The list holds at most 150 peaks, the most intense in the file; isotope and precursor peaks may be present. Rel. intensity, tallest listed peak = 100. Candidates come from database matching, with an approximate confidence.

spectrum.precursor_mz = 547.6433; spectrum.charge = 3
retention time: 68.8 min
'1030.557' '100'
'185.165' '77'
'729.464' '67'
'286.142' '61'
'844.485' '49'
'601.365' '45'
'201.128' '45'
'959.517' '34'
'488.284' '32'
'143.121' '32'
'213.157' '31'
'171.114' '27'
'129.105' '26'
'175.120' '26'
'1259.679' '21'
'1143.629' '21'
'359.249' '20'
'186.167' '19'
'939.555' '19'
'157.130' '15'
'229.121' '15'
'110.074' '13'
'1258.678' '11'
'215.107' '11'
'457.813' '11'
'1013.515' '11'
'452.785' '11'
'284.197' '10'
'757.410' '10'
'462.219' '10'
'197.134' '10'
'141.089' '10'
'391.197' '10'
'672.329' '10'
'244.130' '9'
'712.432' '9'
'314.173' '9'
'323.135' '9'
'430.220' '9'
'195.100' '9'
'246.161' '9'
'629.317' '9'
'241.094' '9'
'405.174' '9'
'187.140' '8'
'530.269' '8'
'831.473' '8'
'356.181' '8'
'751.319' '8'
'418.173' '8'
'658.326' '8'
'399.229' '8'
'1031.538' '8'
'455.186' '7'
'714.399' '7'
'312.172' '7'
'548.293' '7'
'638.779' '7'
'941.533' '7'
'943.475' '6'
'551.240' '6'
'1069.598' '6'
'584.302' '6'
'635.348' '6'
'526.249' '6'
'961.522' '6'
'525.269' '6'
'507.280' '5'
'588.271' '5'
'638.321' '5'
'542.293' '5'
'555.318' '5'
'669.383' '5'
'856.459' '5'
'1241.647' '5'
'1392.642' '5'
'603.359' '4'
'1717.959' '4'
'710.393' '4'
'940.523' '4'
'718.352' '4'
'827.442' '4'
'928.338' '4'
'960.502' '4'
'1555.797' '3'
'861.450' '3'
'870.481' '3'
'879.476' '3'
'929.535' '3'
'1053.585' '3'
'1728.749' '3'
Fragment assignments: 175.12 (y1 +R), 246.16 (y2 +A), 488.28 (y4 +EL), 601.37 (y5 +L), 729.46 (y6 +K), 844.49 (y7 +D), 959.52 (y8 +D), 1030.56 (y9 +A), 1143.63 (y10 +I), 1258.68 (y11 +D), 213.16 (b2 +VI), 284.20 (b3 +A), 712.43 (y6-17), 1013.52 (y9-17), 1241.65 (y11-17), 185.17 (a2), 171.11 (int(AV)), 229.12 (int(DI)), 244.13 (int(DK)), 286.14 (int(AVD)), 314.17 (int(ELA)), 186.17 (a2 isotope)
Suggested sequence: VIAVDIADDKLELAR, confident, 99%
Formula: C72H125N19O24; Error: -3.9 ppm; Share of listed intensity explained: 53%; Backbone bonds with an ion: 12 of 14; Neutral mass: 1639.908 Da

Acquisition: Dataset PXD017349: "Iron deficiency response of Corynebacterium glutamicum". This sample is of Corynebacterium glutamicum ATCC 13032 origin. Conditions of this sample: strain: ATCC 13032; genotype: wild type; material: cells; medium: glucose minimal medium; time: late exponential phase; treatment: regular iron; dose: 36 µM iron. Enzymatic digestion was performed using trypsin. The experiment used TripleTOF 6600 as its mass spectrometer.